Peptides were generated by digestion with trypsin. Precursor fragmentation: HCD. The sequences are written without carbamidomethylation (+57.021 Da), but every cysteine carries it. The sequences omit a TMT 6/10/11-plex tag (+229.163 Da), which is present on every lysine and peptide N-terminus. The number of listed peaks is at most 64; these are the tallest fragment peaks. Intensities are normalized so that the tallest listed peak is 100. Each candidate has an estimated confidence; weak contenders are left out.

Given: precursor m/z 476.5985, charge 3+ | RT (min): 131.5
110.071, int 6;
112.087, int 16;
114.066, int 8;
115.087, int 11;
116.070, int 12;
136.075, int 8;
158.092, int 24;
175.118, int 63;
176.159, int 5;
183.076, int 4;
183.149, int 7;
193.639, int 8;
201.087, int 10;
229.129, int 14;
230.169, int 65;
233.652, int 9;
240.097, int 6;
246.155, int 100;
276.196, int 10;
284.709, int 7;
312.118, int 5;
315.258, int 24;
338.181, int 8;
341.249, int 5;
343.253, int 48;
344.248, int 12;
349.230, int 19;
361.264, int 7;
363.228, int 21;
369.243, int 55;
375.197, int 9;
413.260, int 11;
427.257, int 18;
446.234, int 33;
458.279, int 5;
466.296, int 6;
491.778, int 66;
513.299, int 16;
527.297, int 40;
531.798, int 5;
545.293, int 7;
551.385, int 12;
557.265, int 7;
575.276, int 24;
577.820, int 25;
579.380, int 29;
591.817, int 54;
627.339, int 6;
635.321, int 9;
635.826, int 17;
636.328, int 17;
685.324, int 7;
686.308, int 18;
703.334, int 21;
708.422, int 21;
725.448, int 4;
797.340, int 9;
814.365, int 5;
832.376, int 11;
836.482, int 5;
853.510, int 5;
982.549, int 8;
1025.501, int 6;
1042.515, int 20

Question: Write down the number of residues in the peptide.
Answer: Length: 10 residues.

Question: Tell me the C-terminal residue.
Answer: Arginine, symbol R.

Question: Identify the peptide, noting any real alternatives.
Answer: RPLEQEAEAR 0.99

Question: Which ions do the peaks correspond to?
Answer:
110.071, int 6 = ?;
112.087, int 16 = R-NH3 immonium;
114.066, int 8 = ?;
115.087, int 11 = ?;
116.070, int 12 = ?;
136.075, int 8 = ?;
158.092, int 24 = y1-NH3;
175.118, int 63 = y1;
176.159, int 5 = ?;
183.076, int 4 = int EA-H2O;
183.149, int 7 = ?;
193.639, int 8 = b1(2+);
201.087, int 10 = int EA;
229.129, int 14 = y2-NH3;
230.169, int 65 = intact tag;
233.652, int 9 = b2-NH3(2+);
240.097, int 6 = ?;
246.155, int 100 = y2;
276.196, int 10 = ?;
284.709, int 7 = ?;
312.118, int 5 = ?;
315.258, int 24 = ?;
338.181, int 8 = ?;
341.249, int 5 = ?;
343.253, int 48 = ?;
344.248, int 12 = ?;
349.230, int 19 = ?;
361.264, int 7 = ?;
363.228, int 21 = b4(2+);
369.243, int 55 = ?;
375.197, int 9 = y3;
413.260, int 11 = ?;
427.257, int 18 = b5(2+);
446.234, int 33 = y4;
458.279, int 5 = ?;
466.296, int 6 = b2-NH3;
491.778, int 66 = b6(2+);
513.299, int 16 = ?;
527.297, int 40 = b7(2+);
531.798, int 5 = ?;
545.293, int 7 = ?;
551.385, int 12 = ?;
557.265, int 7 = y5-H2O;
575.276, int 24 = y5;
577.820, int 25 = ?;
579.380, int 29 = b3-NH3;
591.817, int 54 = b8(2+);
627.339, int 6 = b9(2+);
635.321, int 9 = ?;
635.826, int 17 = ?;
636.328, int 17 = ?;
685.324, int 7 = y6-H2O;
686.308, int 18 = y6-NH3;
703.334, int 21 = y6;
708.422, int 21 = b4-NH3;
725.448, int 4 = b4;
797.340, int 9 = ?;
814.365, int 5 = y7-H2O;
832.376, int 11 = y7;
836.482, int 5 = b5-NH3;
853.510, int 5 = b5;
982.549, int 8 = b6;
1025.501, int 6 = ?;
1042.515, int 20 = y9

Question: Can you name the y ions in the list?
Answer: y1, y2, y3, y4, y5, y6, y7 and y9.

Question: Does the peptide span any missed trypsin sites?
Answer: Missed cleavages: none.

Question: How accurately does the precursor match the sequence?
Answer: The mass error is +0.4 ppm, as the calculated m/z is 476.5983.

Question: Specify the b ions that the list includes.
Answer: b1, b4, b5, b6, b7, b8 and b9.